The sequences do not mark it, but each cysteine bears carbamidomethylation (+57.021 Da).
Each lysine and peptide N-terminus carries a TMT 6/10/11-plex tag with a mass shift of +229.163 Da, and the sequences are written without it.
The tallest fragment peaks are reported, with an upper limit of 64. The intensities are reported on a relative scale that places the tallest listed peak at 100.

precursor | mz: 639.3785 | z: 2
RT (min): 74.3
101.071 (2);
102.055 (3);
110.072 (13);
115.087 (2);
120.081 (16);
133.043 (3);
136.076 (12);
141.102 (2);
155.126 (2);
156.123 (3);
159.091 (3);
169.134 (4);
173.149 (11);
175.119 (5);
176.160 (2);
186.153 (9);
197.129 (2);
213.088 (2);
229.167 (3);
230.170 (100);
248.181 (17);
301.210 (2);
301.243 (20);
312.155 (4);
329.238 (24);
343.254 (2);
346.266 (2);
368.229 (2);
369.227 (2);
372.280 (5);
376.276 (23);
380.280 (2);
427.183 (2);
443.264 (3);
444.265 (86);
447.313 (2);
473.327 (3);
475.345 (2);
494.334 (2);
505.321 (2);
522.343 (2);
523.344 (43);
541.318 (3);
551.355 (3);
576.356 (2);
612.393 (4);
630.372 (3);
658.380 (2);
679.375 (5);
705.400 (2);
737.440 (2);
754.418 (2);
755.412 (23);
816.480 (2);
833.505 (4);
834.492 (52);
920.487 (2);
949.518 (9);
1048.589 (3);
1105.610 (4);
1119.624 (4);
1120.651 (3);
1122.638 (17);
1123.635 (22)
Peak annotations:
immonium F 120.08
int. PV-CO 169.13
int. PV 197.13
int. DP 213.09
intact tag 230.17
a1 301.24
int. DPV 312.16
b1 329.24
y4²⁺ 369.23
y1 376.28
int. DPVN[Deamidated] 427.18
b2 444.27
y2 523.34
b3 541.32
p-H2O²⁺ 630.37
y4 737.44
b5 755.41
y5 834.49
y6 949.52
Sequences that fit:
  VDPVN[Deamidated]FK 0.95
PTMs: deamidation on N5 | Chemical formula: C54[13C]8H98N10[15N]2O16 | Theoretical neutral mass: 1276.7433 Da | Intensity explained: 67% | Cleavages seen: 5 of 6 | Neutral mass: 1276.742 Da

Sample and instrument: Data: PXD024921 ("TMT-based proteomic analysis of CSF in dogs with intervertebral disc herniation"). Sample species: Canis lupus familiaris. The study profiles cerebrospinal fluid proteins in dogs with intervertebral disc herniation and in healthy control dogs, to find disease-related proteins and pathways. Nine affected and six healthy dogs were labelled with TMT 10-plex across two multiplexed experiments, each including a pooled internal standard. Metabolomics was done separately. Sample details: material: cerebrospinal fluid; multiplexed groups: intervertebral disc herniation and healthy control, with pooled internal standard. Protease used: trypsin. The mass spectrometer was Q Exactive Plus.